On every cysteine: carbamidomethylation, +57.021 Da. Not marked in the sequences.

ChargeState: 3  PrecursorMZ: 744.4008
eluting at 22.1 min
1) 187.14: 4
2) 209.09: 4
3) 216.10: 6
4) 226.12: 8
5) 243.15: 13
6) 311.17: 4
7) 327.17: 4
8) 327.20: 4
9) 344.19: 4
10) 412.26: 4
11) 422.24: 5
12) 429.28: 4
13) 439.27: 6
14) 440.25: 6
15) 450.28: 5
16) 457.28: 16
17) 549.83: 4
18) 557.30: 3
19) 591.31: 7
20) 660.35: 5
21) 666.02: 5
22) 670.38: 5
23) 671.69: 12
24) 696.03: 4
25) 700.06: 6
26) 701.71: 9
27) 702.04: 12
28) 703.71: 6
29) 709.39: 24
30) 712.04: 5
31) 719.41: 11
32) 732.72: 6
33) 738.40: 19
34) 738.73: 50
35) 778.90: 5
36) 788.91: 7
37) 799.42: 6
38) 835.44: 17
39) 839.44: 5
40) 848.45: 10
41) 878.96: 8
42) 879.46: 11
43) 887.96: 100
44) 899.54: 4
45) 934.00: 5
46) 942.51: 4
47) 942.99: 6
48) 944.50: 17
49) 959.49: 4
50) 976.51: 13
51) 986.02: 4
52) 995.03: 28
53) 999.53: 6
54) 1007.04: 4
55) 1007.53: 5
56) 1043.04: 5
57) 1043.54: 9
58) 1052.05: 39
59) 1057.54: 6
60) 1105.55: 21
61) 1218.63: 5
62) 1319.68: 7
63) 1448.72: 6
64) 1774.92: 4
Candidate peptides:
- KNTLPTKETIEQEKRSEIS - 99%
Modifications: none
Error: +0.0 ppm
Cleavages seen: 16 of 18
Taxon: Homo sapiens
Stretches of unproven order: R15-S16, I18-S19
What each peak is: 216.10 internal NT | 226.12 b2-NH3+ | 243.15 b2+ | 327.17 b3-NH3+ | 344.19 b3+ | 429.28 a4+ | 439.27 b4-H2O+ | 440.25 b4-NH3+ | 457.28 b4+ | 557.30 internal PTKET | 591.31 y5+ | 660.35 y11++ | 670.38 internal PTKETI | 701.71 y18+++ | 702.04 y18+++ isotope | 719.41 y6+ | 738.40 p-H2O+++ | 738.73 p-NH3+++ | 788.91 y13++ | 839.44 y14++ | 848.45 y7+ | 878.96 y15-H2O++ | 879.46 y15-NH3++ | 887.96 y15++ | 934.00 b16-NH3++ | 942.51 b16++ | 944.50 y16++ | 976.51 y8+ | 986.02 y17-H2O++ | 995.03 y17++ | 1007.04 b17++ | 1007.53 b17++ isotope | 1043.04 y18-H2O++ | 1043.54 y18-NH3++ | 1052.05 y18++ | 1105.55 y9+ | 1218.63 y10+ | 1319.68 y11+ | 1448.72 y12+ | 1774.92 y15+

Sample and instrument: The sample was obtained from Homo sapiens. Recorded for this sample: material: breast milk. Acquired with HCD fragmentation.